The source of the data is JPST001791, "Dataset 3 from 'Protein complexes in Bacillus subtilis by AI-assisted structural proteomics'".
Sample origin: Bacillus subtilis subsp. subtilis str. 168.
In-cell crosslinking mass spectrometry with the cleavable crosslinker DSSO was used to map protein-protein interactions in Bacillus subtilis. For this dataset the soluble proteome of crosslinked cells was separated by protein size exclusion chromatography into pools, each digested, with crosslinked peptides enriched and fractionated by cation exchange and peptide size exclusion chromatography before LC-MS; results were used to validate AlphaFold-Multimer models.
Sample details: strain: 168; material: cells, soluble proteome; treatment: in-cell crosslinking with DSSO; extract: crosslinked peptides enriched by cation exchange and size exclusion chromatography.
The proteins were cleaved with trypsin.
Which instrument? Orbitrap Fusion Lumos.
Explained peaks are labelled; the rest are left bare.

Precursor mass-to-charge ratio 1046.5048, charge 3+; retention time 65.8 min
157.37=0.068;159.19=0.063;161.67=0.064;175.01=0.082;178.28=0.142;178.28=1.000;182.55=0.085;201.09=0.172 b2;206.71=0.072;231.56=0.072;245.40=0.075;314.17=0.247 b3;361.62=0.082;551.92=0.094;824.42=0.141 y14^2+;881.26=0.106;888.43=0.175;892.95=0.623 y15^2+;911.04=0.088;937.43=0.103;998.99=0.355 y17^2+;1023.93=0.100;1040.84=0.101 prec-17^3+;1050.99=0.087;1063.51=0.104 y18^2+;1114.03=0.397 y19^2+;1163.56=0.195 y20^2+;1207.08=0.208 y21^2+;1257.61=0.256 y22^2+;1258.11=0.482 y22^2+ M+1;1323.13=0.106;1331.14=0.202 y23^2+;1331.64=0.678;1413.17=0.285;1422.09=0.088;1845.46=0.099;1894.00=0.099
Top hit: EALYFTSVTEPDHPFNQMGALREELSR 0.90
Modified residues: none
Theoretical neutral mass: 3136.4924 Da
Bond coverage: 11 of 26
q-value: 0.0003
Protein's organism: Bacillus subtilis
Neutral mass: 3136.493 Da
Order not shown by the fragments: E1-A2, P11-D12, P14-R27